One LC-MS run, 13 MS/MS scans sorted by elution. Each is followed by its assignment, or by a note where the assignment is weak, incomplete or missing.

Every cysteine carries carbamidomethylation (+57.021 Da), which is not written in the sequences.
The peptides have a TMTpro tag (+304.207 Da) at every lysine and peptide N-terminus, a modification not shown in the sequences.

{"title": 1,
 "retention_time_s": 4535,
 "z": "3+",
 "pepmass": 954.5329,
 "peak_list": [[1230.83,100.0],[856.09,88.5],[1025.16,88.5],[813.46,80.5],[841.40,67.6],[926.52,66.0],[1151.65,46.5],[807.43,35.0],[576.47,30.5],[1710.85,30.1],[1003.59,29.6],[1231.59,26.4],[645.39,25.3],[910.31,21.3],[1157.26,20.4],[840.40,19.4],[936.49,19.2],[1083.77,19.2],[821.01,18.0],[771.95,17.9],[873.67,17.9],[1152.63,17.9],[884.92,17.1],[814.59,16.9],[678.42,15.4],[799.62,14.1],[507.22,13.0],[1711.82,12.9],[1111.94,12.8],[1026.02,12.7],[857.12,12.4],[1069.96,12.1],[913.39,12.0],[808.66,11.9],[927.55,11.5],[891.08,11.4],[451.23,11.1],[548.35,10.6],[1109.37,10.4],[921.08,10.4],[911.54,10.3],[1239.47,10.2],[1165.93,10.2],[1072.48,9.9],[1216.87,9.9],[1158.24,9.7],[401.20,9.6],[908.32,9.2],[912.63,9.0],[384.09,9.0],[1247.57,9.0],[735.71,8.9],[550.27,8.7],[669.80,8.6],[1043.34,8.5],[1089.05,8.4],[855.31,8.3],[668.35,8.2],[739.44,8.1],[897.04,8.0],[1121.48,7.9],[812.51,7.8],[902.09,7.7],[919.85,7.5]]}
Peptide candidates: {"SQYVCQQTGLQIPQLPAPPK": "fairly confident"}
Fragment assignments: {"b12 2+": 856.09, "b15 2+": 1025.16, "y5": 813.46, "y6": 926.52, "y8": 1151.65, "y8 2+": 576.47, "b12": 1710.85, "y3": 645.39, "y8 13C": 1152.63, "y5 13C": 814.59, "b11 2+": 799.62, "b12 13C": 1711.82, "y6 13C": 927.55, "y1": 451.23, "y2": 548.35, "b17 2+": 1109.37, "b10 2+": 735.71}

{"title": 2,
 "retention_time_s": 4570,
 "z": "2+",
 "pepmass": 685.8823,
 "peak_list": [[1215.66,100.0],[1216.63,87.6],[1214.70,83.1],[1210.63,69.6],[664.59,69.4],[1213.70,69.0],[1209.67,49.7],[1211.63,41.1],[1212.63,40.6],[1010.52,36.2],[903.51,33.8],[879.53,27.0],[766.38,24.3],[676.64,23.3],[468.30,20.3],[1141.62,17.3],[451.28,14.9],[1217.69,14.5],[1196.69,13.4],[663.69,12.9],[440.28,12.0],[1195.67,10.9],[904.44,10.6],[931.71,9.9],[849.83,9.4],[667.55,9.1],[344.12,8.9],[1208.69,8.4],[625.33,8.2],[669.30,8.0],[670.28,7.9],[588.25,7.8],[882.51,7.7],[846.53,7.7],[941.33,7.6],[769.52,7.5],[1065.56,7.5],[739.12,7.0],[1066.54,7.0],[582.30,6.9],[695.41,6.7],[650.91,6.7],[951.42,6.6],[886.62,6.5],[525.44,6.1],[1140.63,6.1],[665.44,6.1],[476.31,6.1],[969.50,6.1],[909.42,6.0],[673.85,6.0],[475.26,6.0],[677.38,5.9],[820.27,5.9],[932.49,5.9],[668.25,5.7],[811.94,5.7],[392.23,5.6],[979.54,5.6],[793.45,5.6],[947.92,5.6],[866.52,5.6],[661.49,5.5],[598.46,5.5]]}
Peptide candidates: {"YGGIALMWR": "confident"}
Fragment assignments: {"b7": 1010.52, "y8": 903.51, "b6": 879.53, "b5": 766.38, "b1": 468.30, "b8": 1196.69, "a1": 440.28, "y8 13C": 904.44, "y2-NH3": 344.12, "y4-NH3": 588.25, "y7": 846.53, "b3": 582.30, "b4": 695.41, "b2": 525.44, "y3-NH3": 475.26}

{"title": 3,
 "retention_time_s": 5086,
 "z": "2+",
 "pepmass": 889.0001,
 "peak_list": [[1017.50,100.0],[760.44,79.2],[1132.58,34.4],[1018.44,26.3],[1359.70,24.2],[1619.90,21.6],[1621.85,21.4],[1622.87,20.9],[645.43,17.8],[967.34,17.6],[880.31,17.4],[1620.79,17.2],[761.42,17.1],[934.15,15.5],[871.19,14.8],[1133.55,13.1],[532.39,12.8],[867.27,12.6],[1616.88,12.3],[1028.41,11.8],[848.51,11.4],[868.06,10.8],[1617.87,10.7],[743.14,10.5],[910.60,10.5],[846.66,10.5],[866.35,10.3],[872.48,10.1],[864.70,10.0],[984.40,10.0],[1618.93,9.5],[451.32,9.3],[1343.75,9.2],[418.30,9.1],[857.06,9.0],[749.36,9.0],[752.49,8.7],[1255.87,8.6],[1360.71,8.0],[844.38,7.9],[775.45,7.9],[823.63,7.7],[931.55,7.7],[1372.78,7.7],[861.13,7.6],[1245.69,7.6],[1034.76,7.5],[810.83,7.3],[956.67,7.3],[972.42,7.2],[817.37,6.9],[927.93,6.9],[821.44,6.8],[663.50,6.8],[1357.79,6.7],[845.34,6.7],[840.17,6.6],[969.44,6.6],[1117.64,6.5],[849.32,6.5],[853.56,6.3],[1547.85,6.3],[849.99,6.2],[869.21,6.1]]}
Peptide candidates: {"LNLN[Deamidated]GNWLLTASR": "confident"}
Fragment assignments: {"y9": 1017.50, "b4": 760.44, "y10": 1132.58, "y9 13C": 1018.44, "y12": 1359.70, "b3": 645.43, "prec-H2O 2+": 880.31, "b4 13C": 761.42, "y10 13C": 1133.55, "b2": 532.39, "b9": 1343.75, "b1": 418.30, "y12 13C": 1360.71, "b6": 931.55, "y11": 1245.69, "b5": 817.37, "b7": 1117.64}

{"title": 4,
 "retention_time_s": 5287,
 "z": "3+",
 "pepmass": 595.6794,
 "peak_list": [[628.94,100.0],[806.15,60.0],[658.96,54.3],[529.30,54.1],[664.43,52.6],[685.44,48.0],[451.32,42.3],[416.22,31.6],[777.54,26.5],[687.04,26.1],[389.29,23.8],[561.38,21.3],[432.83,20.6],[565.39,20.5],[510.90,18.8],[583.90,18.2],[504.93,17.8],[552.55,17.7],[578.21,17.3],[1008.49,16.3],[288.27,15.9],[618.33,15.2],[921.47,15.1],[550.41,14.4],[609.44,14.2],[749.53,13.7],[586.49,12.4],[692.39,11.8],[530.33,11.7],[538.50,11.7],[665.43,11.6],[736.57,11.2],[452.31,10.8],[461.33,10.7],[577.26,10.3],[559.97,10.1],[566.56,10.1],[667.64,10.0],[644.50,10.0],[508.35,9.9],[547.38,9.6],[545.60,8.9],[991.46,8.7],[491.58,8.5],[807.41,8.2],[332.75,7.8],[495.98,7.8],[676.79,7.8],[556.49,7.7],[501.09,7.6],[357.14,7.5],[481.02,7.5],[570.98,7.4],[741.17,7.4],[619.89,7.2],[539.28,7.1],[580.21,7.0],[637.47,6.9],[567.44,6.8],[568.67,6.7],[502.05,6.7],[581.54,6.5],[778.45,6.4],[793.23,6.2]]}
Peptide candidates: {"FIVLSNN[Deamidated]YLQIR": "leaning", "FIVLSN[Deamidated]NYLQIR": "doubtful"}
Fragment assignments, taking the likeliest candidate: {"b8 2+": 628.94, "b11 2+": 806.15, "y4": 529.30, "b3": 664.43, "b9 2+": 685.44, "y3": 416.22, "b4": 777.54, "y9 2+": 561.38, "b2": 565.39, "y8 2+": 504.93, "y8": 1008.49, "y2": 288.27, "y7": 921.47, "b10 2+ or a4": 749.53, "y5": 692.39, "y4 13C": 530.33, "b7-H2O 2+": 538.50, "b3 13C": 665.43, "y7 2+": 461.33, "b2 13C": 566.56, "y11 2+": 667.64, "b2-H2O or b7 2+": 547.38, "y8-NH3": 991.46, "y6": 807.41, "b6-H2O 2+": 481.02, "b8-H2O 2+": 619.89, "b4 13C": 778.45}

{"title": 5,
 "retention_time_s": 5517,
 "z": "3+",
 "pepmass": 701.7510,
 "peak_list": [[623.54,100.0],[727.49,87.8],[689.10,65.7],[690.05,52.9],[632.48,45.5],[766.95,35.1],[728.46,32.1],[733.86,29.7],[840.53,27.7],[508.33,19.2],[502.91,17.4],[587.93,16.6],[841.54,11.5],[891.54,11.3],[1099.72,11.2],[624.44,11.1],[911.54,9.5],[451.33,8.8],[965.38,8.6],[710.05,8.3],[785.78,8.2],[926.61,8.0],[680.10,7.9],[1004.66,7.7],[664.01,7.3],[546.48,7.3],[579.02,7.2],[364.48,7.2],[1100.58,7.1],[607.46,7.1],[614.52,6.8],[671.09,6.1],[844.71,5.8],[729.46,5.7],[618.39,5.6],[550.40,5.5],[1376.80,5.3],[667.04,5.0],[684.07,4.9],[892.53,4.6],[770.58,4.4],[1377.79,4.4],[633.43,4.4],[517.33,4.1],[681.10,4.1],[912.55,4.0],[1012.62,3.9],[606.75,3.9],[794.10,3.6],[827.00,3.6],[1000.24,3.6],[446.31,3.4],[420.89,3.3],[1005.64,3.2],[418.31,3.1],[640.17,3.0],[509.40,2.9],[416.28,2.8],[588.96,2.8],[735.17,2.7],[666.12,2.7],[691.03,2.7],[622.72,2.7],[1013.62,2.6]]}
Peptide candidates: {"LSLSN[Deamidated]AISTALPLTQLR": "fairly confident"}
Fragment assignments: {"b10-H2O 2+": 623.54, "y6": 727.49, "b11 2+": 689.10, "b10 2+": 632.48, "y6 13C": 728.46, "y7": 840.53, "b7 2+": 502.91, "b9-H2O 2+": 587.93, "y7 13C": 841.54, "b6": 891.54, "y10": 1099.72, "y8": 911.54, "b16 2+": 965.38, "b7": 1004.66, "b8 2+": 546.48, "y10 13C": 1100.58, "b14 2+": 844.71, "b3": 618.39, "y10 2+": 550.40, "b11": 1376.80, "b6 13C": 892.53, "b11 13C": 1377.79, "y4": 517.33, "y8 13C": 912.55, "y9": 1012.62, "b13 2+": 794.10, "y7 2+": 420.89, "b7 13C": 1005.64, "b1": 418.31, "y3": 416.28, "y9 13C": 1013.62}

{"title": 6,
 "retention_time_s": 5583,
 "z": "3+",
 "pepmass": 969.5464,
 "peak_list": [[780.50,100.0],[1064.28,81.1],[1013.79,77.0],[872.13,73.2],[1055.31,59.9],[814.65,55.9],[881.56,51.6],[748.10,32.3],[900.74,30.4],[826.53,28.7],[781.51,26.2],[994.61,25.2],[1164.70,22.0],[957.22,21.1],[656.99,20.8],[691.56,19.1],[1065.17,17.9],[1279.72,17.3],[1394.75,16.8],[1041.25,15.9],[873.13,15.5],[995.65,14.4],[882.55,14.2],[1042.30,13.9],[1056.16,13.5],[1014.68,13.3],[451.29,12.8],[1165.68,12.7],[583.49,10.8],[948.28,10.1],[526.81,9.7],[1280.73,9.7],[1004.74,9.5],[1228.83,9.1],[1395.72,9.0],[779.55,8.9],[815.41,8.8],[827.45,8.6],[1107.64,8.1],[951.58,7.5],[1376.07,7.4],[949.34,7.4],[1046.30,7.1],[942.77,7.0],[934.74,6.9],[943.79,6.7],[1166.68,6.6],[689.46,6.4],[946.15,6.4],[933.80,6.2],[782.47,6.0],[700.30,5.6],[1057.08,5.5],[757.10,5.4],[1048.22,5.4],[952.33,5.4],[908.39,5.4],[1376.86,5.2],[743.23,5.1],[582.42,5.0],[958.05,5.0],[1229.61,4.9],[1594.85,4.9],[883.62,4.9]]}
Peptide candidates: {"GITLHPELFSIDN[Deamidated]GLLTPTMK": "confident"}
Fragment assignments: {"y4": 780.50, "b17 2+": 1064.28, "b16 2+": 1013.79, "b13 2+": 872.13, "b17-H2O 2+": 1055.31, "b12 2+": 814.65, "y5": 881.56, "b11-H2O 2+": 748.10, "b14 2+": 900.74, "b5": 826.53, "y4 13C": 781.51, "y6": 994.61, "y8": 1164.70, "b15 2+": 957.22, "b9 2+": 656.99, "b10-H2O 2+": 691.56, "y9": 1279.72, "y10": 1394.75, "y16 2+": 1041.25, "y6 13C": 995.65, "y5 13C": 882.55, "y1": 451.29, "b8 2+": 583.49, "b7 2+": 526.81, "y9 13C": 1280.73, "b16-H2O 2+": 1004.74, "b20 2+": 1228.83, "y10 13C": 1395.72, "b5 13C": 827.45, "y7": 1107.64, "b4": 689.46, "b10 2+": 700.30, "b11 2+": 757.10, "y2": 582.42, "y12": 1594.85}

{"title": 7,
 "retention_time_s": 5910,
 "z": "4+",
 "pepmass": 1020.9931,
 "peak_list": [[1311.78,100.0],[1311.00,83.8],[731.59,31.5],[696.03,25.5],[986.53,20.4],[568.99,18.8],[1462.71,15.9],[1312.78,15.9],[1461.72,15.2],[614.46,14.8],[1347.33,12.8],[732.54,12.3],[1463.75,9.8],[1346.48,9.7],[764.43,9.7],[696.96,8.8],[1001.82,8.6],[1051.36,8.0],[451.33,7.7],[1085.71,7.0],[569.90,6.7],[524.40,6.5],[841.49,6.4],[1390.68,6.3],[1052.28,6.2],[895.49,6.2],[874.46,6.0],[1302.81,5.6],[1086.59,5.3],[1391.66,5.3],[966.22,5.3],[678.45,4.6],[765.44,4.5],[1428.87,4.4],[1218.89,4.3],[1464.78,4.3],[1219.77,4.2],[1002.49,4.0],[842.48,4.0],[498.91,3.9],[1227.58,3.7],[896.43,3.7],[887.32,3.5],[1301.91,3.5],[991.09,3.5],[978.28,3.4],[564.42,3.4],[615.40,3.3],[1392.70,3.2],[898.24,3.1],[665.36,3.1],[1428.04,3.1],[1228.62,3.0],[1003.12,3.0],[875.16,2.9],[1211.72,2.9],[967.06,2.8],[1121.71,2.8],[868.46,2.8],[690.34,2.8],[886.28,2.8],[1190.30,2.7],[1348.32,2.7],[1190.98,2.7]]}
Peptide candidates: {"SSWVMTCAYAPSGN[Deamidated]YVACGGLDNICSIYNLK": "tentative", "SSWVMTCAYAPSGNYVACGGLDN[Deamidated]ICSIYNLK": "doubtful"}
Fragment assignments, taking the likeliest candidate: {"y21 2+": 1311.00, "b10 2+": 731.59, "b9 2+": 696.03, "b10": 1461.72, "b8 2+": 614.46, "y22 2+": 1346.48, "b4": 764.43, "y15 2+": 1001.82, "y4": 841.49, "b9": 1390.68, "b5": 895.49, "b9 13C": 1391.66, "y3": 678.45, "b4 13C": 765.44, "y9": 1428.87, "y4 13C": 842.48, "b8": 1227.58, "b5 13C": 896.43, "b15 2+": 991.09, "y2": 564.42, "b3": 665.36, "b8 13C": 1228.62, "y18 2+": 1190.30}

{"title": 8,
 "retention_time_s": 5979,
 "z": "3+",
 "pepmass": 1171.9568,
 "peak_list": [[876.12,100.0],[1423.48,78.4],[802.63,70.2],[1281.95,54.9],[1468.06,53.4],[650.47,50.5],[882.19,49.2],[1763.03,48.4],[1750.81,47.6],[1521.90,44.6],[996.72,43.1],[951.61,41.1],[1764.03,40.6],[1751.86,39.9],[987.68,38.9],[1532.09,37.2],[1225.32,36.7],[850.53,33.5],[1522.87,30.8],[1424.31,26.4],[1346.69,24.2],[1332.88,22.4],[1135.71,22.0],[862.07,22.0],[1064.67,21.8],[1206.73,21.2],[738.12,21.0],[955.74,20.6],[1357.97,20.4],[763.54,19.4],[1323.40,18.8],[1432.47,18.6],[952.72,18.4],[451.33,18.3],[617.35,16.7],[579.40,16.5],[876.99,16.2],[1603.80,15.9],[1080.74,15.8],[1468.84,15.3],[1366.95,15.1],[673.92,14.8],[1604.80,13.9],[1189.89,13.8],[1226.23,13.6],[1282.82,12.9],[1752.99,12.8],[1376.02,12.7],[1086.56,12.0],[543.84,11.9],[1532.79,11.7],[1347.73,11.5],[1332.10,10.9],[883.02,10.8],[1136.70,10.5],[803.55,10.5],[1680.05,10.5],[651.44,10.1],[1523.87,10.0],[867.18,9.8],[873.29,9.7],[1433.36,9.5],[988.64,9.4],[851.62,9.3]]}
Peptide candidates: {"TLEEGHDFIQEFPGSPAFAALTSIAQK with an M+1 precursor": "confident"}
Fragment assignments: {"b12 2+": 876.12, "b24-H2O 2+": 1423.48, "b11 2+": 802.63, "b21 2+": 1281.95, "b25 2+": 1468.06, "y3": 650.47, "y15 2+": 882.19, "y15": 1763.03, "b12": 1750.81, "y12": 1521.90, "b15 2+": 996.72, "y6": 951.61, "y15 13C": 1764.03, "b12 13C": 1751.86, "b15-H2O 2+": 987.68, "b26 2+": 1532.09, "b20 2+": 1225.32, "y5": 850.53, "y12 13C": 1522.87, "b9": 1346.69, "y8": 1135.71, "y7": 1064.67, "y9": 1206.73, "b10 2+": 738.12, "y16 2+": 955.74, "y4": 763.54, "b22-H2O 2+": 1323.40, "b24 2+": 1432.47, "y6 13C": 952.72, "y1": 451.33, "b8 2+": 617.35, "y2": 579.40, "b11": 1603.80, "b17 2+": 1080.74, "b9 2+": 673.92, "b11 13C": 1604.80, "b19 2+": 1189.89, "b23 2+": 1376.02, "b7": 1086.56, "b7 2+": 543.84, "b9 13C": 1347.73, "b22 2+": 1332.10, "y8 13C": 1136.70, "y3 13C": 651.44, "y5 13C": 851.62}

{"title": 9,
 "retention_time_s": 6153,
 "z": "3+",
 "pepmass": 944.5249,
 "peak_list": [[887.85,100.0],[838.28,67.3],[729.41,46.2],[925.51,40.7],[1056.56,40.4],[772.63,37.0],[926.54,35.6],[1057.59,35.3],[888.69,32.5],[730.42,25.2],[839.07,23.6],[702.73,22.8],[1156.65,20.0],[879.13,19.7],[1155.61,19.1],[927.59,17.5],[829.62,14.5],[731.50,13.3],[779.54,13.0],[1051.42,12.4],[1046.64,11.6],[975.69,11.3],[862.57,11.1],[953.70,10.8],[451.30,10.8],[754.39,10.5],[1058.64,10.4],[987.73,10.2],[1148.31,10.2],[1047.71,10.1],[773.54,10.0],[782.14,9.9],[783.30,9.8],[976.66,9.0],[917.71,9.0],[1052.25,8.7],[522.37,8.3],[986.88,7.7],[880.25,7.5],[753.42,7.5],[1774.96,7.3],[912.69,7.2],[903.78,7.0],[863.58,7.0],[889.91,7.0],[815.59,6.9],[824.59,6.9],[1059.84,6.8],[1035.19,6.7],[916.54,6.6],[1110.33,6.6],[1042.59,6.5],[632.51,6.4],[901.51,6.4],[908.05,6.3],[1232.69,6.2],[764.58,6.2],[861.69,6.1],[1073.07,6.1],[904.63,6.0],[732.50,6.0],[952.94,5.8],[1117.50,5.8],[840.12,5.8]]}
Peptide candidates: {"LVTIMLANNETGIVMPVPEISQR with an M+2 precursor": "leaning", "LVTIMLANN[Deamidated]ETGIVMPVPEISQR with an M+1 precursor": "doubtful", "LVTIMLAN[Deamidated]NETGIVMPVPEISQR with an M+1 precursor": "doubtful"}
Fragment assignments, taking the likeliest candidate: {"b14 2+": 887.85, "b13 2+": 838.28, "y6": 729.41, "y8": 925.51, "y9": 1056.56, "b12-H2O 2+": 772.63, "y6 13C": 730.42, "y10": 1155.61, "b17 2+": 1051.42, "b7": 1046.64, "b6 or y18-H2O 2+": 975.69, "b5": 862.57, "y21-H2O 2+": 1148.31, "b11 2+": 753.42, "b5 13C": 863.58, "y5": 632.51, "b15 2+": 952.94}

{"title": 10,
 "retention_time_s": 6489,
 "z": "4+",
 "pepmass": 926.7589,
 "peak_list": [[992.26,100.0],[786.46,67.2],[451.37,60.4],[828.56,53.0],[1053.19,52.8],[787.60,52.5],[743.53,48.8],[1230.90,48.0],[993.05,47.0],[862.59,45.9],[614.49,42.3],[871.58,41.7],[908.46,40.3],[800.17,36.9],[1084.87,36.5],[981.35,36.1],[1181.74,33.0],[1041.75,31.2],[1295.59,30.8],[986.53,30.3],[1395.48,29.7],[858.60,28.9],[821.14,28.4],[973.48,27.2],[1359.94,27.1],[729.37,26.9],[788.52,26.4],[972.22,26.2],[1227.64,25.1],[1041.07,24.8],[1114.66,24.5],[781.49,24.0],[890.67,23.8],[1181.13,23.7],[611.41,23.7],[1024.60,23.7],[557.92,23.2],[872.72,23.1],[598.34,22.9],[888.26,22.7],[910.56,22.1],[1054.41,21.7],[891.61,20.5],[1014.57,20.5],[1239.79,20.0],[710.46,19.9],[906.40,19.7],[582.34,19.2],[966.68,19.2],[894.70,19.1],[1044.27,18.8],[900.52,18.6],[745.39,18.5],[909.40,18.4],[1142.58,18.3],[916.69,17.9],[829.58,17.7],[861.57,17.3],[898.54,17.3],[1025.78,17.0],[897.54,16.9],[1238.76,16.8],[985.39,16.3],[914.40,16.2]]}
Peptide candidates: {"IDVLLQQIEELGSEGKVEEAQGMM[Oxidation]K with an M+1 precursor": "tentative", "IDVLLQQIEELGSEGKVEEAQGM[Oxidation]MK with an M+1 precursor": "tentative"}
Fragment assignments, taking the likeliest candidate: {"y4": 786.46, "y1": 451.37, "b12 2+": 828.56, "y14 2+": 1053.19, "b17 2+": 1230.90, "b3-H2O or b8 2+": 614.49, "y12 2+": 981.35, "b18 2+ or y18 2+": 1295.59, "b6": 986.53, "b20 2+": 1395.48, "b5": 858.60, "b19 2+": 1359.94, "y3": 729.37, "b8": 1227.64, "y7 or b7": 1114.66, "b16 2+": 1181.13, "y13 2+ or y22 3+": 1024.60, "y7 2+ or b7 2+": 557.92, "y2": 598.34, "y10 2+": 888.26, "b4": 745.39, "y11 2+": 916.69, "y5-NH3": 897.54, "y17 2+": 1238.76, "y6": 985.39, "y5": 914.40}

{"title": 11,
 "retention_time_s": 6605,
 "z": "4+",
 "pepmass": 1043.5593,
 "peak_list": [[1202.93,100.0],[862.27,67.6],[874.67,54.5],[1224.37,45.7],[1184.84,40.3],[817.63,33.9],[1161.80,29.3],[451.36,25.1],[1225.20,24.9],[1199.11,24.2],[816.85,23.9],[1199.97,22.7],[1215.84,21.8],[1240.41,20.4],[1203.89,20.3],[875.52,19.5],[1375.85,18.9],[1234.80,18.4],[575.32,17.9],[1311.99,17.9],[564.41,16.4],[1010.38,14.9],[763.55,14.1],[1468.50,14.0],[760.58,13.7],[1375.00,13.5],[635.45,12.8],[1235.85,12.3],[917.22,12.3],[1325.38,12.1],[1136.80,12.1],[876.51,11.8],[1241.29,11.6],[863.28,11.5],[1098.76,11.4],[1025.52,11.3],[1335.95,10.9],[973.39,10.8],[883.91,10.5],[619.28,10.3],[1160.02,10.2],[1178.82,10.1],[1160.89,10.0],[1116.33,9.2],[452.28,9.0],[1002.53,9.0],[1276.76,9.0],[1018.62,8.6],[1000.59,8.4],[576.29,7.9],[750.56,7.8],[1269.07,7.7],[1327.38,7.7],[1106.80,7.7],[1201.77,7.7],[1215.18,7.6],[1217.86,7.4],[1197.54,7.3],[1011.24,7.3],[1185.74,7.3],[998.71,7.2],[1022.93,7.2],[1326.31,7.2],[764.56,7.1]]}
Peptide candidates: {"TGTESSRPNTALLDPSSPEFSAVVSVGDWLQAIK with an M+3 precursor": "fairly confident"}
Fragment assignments: {"b14 2+": 874.67, "y1": 451.36, "b21 2+": 1240.41, "y8": 1234.80, "y2 or b3": 564.41, "b17 2+": 1010.38, "y4": 763.55, "b12 2+ or y11 2+": 760.58, "b24 2+": 1375.00, "y3": 635.45, "y8 13C": 1235.85, "y22 2+ or b23 2+": 1325.38, "y1 13C": 452.28, "y21 2+": 1269.07, "y4 13C": 764.56}

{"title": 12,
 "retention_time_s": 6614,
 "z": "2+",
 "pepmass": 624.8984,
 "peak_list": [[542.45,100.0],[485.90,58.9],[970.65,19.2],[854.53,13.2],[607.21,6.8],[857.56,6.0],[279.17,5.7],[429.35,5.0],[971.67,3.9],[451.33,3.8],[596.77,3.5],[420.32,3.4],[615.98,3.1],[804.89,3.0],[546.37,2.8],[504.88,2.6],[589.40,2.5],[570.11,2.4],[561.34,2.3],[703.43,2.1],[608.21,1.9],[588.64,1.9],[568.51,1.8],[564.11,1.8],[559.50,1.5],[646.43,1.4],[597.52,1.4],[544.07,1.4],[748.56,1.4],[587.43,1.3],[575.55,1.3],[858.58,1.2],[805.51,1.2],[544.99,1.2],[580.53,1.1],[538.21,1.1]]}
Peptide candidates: {"QLPTLILF": "leaning"}
Fragment assignments: {"b6": 970.65, "b5": 857.56, "y2": 279.17, "b6 13C": 971.67, "prec-H2O 2+": 615.98, "b2": 546.37, "y6": 703.43, "b5 13C": 858.58}

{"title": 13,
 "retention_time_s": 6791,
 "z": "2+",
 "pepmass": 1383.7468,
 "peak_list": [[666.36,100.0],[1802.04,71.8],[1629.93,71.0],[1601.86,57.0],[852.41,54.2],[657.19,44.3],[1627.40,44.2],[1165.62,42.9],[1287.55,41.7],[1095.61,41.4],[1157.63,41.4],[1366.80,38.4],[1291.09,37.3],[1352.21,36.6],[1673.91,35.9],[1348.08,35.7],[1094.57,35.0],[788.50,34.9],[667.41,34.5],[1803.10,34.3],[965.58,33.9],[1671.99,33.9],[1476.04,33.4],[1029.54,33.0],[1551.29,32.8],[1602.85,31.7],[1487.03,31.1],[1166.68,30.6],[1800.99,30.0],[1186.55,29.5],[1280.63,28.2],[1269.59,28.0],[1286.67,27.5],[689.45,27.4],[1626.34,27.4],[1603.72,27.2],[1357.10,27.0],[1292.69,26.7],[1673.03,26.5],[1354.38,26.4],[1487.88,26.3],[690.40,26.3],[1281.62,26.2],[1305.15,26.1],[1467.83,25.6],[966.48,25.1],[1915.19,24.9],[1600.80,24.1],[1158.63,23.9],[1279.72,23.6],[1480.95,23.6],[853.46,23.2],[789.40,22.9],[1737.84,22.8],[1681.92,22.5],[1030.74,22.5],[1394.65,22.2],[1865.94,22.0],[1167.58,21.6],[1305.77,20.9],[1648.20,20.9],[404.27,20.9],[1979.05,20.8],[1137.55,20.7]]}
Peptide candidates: {"VFDWIEAN[Deamidated]LSEQQIVSNTLVR": "leaning", "VFDWIEANLSEQQIVSNTLVR with an M+1 precursor": "doubtful", "VFDWIEANLSEQ[Deamidated]QIVSNTLVR": "doubtful"}
Fragment assignments, taking the likeliest candidate: {"b3": 666.36, "y16": 1802.04, "y14": 1601.86, "b4": 852.41, "b7": 1165.62, "y10": 1157.63, "b6": 1094.57, "y7": 788.50, "b3 13C": 667.41, "y16 13C": 1803.10, "b5": 965.58, "y9": 1029.54, "y14 13C": 1602.85, "b7 13C": 1166.68, "b8": 1280.63, "y11-NH3": 1269.59, "y11": 1286.67, "y6": 689.45, "b8 13C": 1281.62, "b5 13C": 966.48, "y17": 1915.19, "y10 13C": 1158.63, "b4 13C": 853.46, "y7 13C": 789.40, "b12": 1737.84, "y9 13C": 1030.74, "b13": 1865.94, "b1": 404.27, "b14": 1979.05, "a7": 1137.55}

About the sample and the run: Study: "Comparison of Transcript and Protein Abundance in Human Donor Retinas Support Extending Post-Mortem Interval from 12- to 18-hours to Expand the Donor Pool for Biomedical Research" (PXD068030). This sample is of Homo sapiens origin. Conditions of this sample: material: retina (macular punch inferior to fovea); mixed in multiplex: post-mortem interval 12 h and 18 h, 7 donors; fraction: high pH fraction 32% acetonitrile. Digestion protease: trypsin. Tandem mass spectra were obtained on Orbitrap Eclipse by means of CID fragmentation. MS2 resolution: low (0.5 m/z tolerance).